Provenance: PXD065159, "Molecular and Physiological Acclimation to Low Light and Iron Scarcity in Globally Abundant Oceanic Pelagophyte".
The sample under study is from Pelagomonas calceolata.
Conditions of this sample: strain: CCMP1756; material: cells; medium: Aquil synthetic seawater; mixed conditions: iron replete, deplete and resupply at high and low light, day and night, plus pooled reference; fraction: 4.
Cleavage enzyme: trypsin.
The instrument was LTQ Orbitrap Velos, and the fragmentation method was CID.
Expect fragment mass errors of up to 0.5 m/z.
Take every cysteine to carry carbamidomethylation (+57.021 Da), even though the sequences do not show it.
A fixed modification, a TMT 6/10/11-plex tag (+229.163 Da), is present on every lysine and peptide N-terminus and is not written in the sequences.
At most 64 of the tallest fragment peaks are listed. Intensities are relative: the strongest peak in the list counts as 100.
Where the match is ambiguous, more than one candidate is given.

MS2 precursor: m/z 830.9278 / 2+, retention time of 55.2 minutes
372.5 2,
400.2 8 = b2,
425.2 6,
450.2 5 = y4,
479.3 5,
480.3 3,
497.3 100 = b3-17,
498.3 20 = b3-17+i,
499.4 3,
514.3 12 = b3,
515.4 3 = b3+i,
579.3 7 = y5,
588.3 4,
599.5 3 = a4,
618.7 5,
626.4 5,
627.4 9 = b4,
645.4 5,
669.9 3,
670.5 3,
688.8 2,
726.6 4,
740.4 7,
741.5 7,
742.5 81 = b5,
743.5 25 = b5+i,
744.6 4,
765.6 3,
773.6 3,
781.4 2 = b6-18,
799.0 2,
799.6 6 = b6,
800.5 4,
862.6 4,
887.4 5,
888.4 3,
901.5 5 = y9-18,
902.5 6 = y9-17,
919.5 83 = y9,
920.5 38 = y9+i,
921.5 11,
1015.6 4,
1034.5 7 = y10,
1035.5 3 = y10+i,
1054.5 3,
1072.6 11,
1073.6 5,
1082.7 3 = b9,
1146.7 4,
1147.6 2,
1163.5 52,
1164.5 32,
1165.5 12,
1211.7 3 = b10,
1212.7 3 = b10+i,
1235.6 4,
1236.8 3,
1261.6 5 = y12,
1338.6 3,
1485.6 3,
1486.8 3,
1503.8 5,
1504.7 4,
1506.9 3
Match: GLNLDGPGEEFAGR
Conf.: 99%
Alternative assignments: none
PTMs: only the fixed ones
Calculated mass: 1659.8419 Da
Share of listed intensity explained: 63%
Measured neutral mass: 1659.841 Da
Residues whose order the peaks leave open: G1-L2, P7-E9, F11-R14